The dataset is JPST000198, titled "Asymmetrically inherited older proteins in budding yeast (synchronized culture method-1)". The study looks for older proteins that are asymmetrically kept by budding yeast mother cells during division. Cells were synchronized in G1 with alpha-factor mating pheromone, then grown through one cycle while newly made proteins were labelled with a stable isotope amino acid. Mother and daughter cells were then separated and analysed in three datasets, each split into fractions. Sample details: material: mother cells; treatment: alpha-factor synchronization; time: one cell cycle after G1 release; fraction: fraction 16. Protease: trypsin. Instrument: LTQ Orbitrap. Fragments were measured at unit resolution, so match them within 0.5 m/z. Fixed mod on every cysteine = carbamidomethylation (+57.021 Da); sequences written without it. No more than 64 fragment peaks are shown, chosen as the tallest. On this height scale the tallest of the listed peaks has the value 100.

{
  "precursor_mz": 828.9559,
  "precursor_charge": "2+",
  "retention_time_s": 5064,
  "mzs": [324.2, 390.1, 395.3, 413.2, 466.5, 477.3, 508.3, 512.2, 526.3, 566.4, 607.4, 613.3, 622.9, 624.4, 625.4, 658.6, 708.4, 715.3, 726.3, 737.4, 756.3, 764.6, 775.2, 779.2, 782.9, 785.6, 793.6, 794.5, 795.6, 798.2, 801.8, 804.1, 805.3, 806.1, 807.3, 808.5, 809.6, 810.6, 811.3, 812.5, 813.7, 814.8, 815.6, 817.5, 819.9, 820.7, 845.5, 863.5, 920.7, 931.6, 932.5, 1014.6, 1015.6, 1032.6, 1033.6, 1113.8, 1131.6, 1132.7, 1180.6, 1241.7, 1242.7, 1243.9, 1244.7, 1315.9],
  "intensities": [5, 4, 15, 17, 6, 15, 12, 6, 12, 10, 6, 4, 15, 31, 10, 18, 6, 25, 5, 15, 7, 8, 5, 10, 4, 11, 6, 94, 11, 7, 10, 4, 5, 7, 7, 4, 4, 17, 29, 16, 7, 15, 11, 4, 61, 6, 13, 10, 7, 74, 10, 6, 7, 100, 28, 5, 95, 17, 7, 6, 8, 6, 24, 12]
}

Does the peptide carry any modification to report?
The answer is no.

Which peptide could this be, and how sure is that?
- EVIAIVTHGIFSGSAR, 0.99

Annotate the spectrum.
b3-H2O = 324.2, y4 = 390.1, b4-H2O = 395.3, b4 = 413.2, y9^2 = 466.5, y5 = 477.3, b5 = 526.3, y11^2 = 566.4, y12^2 = 622.9, y6 = 624.4, y13^2 = 658.6, b7-H2O = 708.4, y14^2 = 715.3, y7 = 737.4, y15^2 = 764.6, y8 = 794.5, y8+i = 795.6, precursor-H2O^2 = 819.9, b8-H2O = 845.5, b8 = 863.5, b9 = 920.7, y9 = 931.6, y9+i = 932.5, y10-H2O = 1014.6, y10 = 1032.6, y11-H2O = 1113.8, y11 = 1131.6, y11+i = 1132.7, b11 = 1180.6, y12 = 1244.7, y13 = 1315.9

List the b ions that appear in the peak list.
b4, b5, b8, b9 and b11.